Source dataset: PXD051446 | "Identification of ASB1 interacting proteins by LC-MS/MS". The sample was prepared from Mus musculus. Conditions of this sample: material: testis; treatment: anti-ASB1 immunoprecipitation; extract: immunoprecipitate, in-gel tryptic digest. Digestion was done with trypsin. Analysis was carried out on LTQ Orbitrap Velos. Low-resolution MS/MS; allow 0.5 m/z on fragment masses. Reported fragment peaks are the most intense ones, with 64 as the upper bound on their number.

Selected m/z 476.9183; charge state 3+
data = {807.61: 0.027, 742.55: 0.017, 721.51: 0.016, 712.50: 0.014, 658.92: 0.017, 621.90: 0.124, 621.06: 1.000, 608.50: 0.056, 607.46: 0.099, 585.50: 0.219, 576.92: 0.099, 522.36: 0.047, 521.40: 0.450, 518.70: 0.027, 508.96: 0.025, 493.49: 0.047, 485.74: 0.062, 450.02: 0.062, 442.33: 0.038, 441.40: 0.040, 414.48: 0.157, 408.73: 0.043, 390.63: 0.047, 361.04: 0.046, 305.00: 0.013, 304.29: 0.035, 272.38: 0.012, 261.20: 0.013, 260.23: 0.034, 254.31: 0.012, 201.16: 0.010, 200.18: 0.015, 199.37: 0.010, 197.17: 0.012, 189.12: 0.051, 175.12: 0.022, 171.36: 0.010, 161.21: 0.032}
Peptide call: GMAQAYSLPVHVR (confidence 99%)
Mods: none; Molecular formula: C63H101N19O17S; Share of listed intensity explained: 74%; Bond coverage: 8 of 12; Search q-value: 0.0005; Observed mass: 1427.733 Da; Residues the ladder does not order: G1-M2, P9-V12
Peak assignments: 175.12 -> y1, 607.46 -> y5, 304.29 -> y5++, 361.04 -> y6++, 807.61 -> y7, 485.74 -> y8++, 521.40 -> y9++, 585.50 -> y10++, 621.06 -> y11++, 414.48 -> y11+++, 189.12 -> b2, 260.23 -> b3, 441.40 -> b5-H2O, 161.21 -> a2